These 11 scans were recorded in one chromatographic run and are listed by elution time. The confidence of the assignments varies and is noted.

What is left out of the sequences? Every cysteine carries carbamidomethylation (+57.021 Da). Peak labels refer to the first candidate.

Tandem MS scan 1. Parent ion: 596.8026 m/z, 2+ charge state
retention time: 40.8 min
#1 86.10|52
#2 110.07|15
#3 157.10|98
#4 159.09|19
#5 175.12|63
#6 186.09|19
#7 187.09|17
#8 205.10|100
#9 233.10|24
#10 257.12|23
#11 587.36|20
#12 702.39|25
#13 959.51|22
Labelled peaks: 175.12 -> y1 +R, 587.36 -> y5, 702.39 -> y6 +D, 959.51 -> y8 +AW, 233.10 -> b2 +TM, 205.10 -> a2, 86.10 -> Imm-L/I, 159.09 -> Imm-W
Best candidate: TMAWDNGLKR with an M+1 precursor (confidence 0.90)
Intensity explained: 66%
Observed mass: 1191.591 Da (M+1 peak)
Order not fixed by the main ion series: T1-M2, A3-W4, N6-K9

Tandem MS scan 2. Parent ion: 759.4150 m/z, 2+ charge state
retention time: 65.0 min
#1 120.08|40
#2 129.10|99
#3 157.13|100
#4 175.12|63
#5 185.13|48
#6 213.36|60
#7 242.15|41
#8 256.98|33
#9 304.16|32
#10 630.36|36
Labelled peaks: 175.12 -> y1 +R, 304.16 -> y2 +E, 630.36 -> y5 +GIR, 185.13 -> b2 +AI, 242.15 -> b3 +G, 157.13 -> a2, 120.08 -> Imm-F
Best candidate: AIGVFLNGDGIRER with an M+1 precursor (confidence 0.80); alternatively another sequence or form (confidence 0.20)
Observed mass: 1516.815 Da (M+1 peak)

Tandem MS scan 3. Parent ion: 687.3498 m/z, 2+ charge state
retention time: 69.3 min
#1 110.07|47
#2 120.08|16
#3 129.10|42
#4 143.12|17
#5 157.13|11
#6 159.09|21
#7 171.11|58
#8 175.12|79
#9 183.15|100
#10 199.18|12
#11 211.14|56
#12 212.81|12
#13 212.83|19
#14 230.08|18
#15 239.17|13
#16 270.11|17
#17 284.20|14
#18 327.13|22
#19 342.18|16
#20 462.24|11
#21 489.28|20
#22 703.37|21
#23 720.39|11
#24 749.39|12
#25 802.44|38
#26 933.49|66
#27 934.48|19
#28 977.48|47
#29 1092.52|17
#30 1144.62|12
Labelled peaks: 175.12 -> y1 +R, 489.28 -> y4 +NVT, 703.37 -> y6 +VD, 802.44 -> y7 +V, 230.08 -> b2 +ND, 327.13 -> b3 +P, 342.18 -> internal-PIM
Best candidate: NDPIMVVDNVTR with an M+1 precursor (confidence 0.99)
Intensity explained: 25%
Observed mass: 1372.685 Da (M+1 peak)
Order not fixed by the main ion series: N1-D2, I4-M5, V7-D8, N9-T11

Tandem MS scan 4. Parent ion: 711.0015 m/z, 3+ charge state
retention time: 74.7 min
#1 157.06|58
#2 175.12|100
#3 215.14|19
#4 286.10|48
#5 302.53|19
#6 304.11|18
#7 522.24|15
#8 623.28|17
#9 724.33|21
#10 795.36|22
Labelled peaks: 175.12 -> y1 +R, 522.24 -> y4 +TMD, 623.28 -> y5 +T, 724.33 -> y6 +T, 795.36 -> y7 +A
Best candidate: YKGLGEMDAEQLATTTMDR with an M+1 precursor (confidence 0.90)
Intensity explained: 52%
Observed mass: 2129.983 Da (M+1 peak)
Order not fixed by the main ion series: Y1-L12, T16-D18

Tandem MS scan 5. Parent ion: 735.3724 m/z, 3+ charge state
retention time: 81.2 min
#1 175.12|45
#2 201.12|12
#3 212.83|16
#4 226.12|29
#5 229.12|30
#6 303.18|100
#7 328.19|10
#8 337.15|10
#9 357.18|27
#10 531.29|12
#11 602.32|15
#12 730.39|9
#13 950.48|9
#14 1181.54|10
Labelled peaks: 175.12 -> y1 +R, 303.18 -> y2 +Q, 531.29 -> y4 +ID, 602.32 -> y5 +A, 730.39 -> y6 +Q, 950.48 -> y8 +GY, 1181.54 -> y11 +GSS, 357.18 -> b4, 201.12 -> internal-ID-CO, 226.12 -> internal-PQ, 229.12 -> internal-ID, 328.19 -> internal-DLV
Best candidate: AGIDLVVEPQGSSGYQAIDQR with an M+1 precursor (confidence 0.90)
Intensity explained: 92%
Observed mass: 2203.095 Da (M+1 peak)
Order not fixed by the main ion series: A1-D4, L5-Q10, G11-S13, G14-Y15, I18-D19

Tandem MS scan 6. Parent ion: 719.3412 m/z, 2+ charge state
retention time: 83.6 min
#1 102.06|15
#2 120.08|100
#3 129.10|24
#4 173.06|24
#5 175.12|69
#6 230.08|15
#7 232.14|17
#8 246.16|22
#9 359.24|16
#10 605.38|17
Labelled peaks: 175.12 -> y1 +R, 359.24 -> y3 +AL, 605.38 -> y5 +FV, 173.06 -> b2 +DG, 230.08 -> b3 +G, 102.06 -> Imm-E, 120.08 -> Imm-F
Best candidate: DGGGSEDDVFVALR with an M+1 precursor (confidence 0.75); alternatively another sequence or form (confidence 0.25)
Observed mass: 1436.668 Da (M+1 peak)

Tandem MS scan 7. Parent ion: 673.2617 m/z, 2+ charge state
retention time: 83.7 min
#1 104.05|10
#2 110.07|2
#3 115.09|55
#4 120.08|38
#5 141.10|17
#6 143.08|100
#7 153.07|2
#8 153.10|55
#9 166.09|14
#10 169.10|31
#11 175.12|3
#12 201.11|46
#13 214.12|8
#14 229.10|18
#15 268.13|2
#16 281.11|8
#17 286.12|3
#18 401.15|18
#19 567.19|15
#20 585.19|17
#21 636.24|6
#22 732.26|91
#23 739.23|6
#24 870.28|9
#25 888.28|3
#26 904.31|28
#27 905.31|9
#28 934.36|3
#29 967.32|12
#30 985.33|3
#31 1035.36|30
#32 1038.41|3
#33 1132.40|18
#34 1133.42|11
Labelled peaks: 166.09 -> y1 +F, 281.11 -> y2 +D, 904.31 -> y9, 1035.36 -> y10 +M, 1132.40 -> y11 +P, 143.08 -> b2 +AA, 214.12 -> b3 +A, 636.24 -> b7, 934.36 -> b11, 115.09 -> a2, 141.10 -> internal-AP-CO, 169.10 -> internal-AP, 201.11 -> internal-PM-CO, 229.10 -> internal-PM, 286.12 -> internal-PMG, 104.05 -> Imm-M, 120.08 -> Imm-F
Best candidate: AAAPMGDPSGGMDF, carrying a sodium ion in place of a proton (+21.982 Da) at an undetermined site (confidence 0.90)
Observed mass: 1344.509 Da

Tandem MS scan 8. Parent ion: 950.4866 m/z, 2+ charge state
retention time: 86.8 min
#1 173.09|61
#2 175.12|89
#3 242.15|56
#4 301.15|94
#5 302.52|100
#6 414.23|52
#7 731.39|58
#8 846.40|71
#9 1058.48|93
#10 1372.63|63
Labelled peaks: 175.12 -> y1 +R, 731.39 -> y6, 846.40 -> y7 +D, 1058.48 -> y9 +PD, 1372.63 -> y12 +ISN, 173.09 -> b2 +TA, 301.15 -> b3 +Q, 414.23 -> b4 +L
Best candidate: TAQLIISNPDDAAVWER with an M+1 precursor (confidence 0.99)
Intensity explained: 79%
Observed mass: 1898.959 Da (M+1 peak)
Order not fixed by the main ion series: T1-A2, I6-N8, P9-D10, A12-E16

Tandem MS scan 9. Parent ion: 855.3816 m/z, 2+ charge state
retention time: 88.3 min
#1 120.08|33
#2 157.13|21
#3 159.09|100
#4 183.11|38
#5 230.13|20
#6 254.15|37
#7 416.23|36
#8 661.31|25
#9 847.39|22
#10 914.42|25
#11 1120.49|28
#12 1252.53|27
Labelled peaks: 416.23 -> y4, 661.31 -> y6 +NM, 847.39 -> y8 +AD, 1120.49 -> y10 +CI, 183.11 -> b2-H2O, 254.15 -> b3-H2O, 159.09 -> Imm-W
Best candidate: VTAWMCIADNMPSGR with an M+1 precursor (confidence 0.90)
Intensity explained: 69%
Observed mass: 1708.749 Da (M+1 peak)
Order not fixed by the main ion series: V1-M5, C6-I7, A8-D9, N10-M11, P12-R15

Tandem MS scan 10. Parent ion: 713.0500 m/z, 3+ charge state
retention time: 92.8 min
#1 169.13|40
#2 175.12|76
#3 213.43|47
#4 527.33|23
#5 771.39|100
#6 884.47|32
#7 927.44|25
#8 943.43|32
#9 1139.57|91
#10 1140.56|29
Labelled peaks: 175.12 -> y1 +R, 943.43 -> y7, 1139.57 -> y9 +PV, 771.39 -> b7, 884.47 -> b8 +I
Best candidate: VRGDTIEIIPVYEEYAIR with an M+1 precursor (confidence 0.90)
Intensity explained: 67%
Observed mass: 2136.128 Da (M+1 peak)
Order not fixed by the main ion series: V1-E7, P10-V11, Y12-I17

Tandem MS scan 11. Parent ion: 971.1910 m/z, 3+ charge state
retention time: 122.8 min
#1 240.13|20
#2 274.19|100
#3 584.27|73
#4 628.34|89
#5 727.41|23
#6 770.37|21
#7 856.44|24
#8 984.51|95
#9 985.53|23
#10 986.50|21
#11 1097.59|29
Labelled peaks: 274.19 -> y2 +VR, 628.34 -> y6, 727.41 -> y7 +V, 856.44 -> y8 +E, 984.51 -> y10 +GA, 1097.59 -> y11 +L, 240.13 -> internal-PAA, 584.27 -> internal-PAATQD
Best candidate: VVAASLSGFPAATQDVSLVLGAEVPAADVR with an M+1 precursor (confidence 0.60); alternatively another sequence or form (confidence 0.40)
Observed mass: 2910.551 Da (M+1 peak)

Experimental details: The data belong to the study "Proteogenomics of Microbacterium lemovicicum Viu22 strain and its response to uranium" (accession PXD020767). Source organism: Microbacterium sp. LEw-1055. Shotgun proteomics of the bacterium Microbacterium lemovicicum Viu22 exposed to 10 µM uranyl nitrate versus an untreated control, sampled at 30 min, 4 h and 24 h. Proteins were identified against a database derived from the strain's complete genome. The sample: strain: Viu22. enzyme=trypsin. The experiment used Q Exactive HF as its mass spectrometer.